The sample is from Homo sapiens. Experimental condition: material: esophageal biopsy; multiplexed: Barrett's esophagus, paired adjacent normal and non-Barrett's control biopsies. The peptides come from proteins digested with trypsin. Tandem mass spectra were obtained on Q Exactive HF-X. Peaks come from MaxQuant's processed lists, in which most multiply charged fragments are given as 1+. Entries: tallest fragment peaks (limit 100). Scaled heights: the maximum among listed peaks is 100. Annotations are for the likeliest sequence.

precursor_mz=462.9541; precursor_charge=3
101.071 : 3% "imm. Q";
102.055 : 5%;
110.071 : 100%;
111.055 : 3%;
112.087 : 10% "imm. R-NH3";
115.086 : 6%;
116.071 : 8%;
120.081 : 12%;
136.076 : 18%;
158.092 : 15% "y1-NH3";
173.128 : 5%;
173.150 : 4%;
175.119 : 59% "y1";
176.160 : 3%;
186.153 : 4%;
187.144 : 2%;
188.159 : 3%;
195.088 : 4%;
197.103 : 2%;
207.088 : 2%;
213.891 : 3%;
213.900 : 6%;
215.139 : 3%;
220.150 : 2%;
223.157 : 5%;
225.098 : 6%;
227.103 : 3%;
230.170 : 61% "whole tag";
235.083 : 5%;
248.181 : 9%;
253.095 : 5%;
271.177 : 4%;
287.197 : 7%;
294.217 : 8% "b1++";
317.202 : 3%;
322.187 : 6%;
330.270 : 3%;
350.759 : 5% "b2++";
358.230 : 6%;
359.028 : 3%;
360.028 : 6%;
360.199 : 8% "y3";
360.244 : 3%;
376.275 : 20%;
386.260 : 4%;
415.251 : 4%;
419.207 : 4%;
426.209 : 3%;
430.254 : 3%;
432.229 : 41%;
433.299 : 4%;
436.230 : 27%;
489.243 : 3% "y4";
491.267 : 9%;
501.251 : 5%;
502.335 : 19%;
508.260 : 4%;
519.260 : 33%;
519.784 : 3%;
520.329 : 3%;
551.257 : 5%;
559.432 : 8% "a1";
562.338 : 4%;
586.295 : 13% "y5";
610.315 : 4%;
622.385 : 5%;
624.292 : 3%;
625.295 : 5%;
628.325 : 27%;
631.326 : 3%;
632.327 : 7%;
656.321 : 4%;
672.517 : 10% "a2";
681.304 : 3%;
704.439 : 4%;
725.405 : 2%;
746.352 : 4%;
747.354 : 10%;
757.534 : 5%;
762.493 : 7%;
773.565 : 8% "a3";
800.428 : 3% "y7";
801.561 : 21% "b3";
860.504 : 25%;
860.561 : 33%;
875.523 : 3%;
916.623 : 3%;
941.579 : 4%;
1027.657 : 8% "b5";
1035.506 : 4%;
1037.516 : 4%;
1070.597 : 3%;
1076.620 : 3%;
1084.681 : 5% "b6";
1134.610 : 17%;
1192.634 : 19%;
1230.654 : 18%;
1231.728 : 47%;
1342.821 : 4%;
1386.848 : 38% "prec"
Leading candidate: (tmt)-K(tmt)LTPQ(deam)GQR (near certain)
PTMs: a TMT 6/10/11-plex tag on the N-terminus, a TMT 6/10/11-plex tag on K1 and deamidation on Q5
Formula: C55[13C]8H109N15[15N]2O17
Theoretical neutral mass: 1385.8396 Da
Error: +0.6 ppm
Share of listed intensity explained: 28%
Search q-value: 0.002
From protein: Small ribosomal subunit protein eS19 (RPS19, P39019)
Position in protein: 122-129
Organism: Homo sapiens
Order taken from the database: none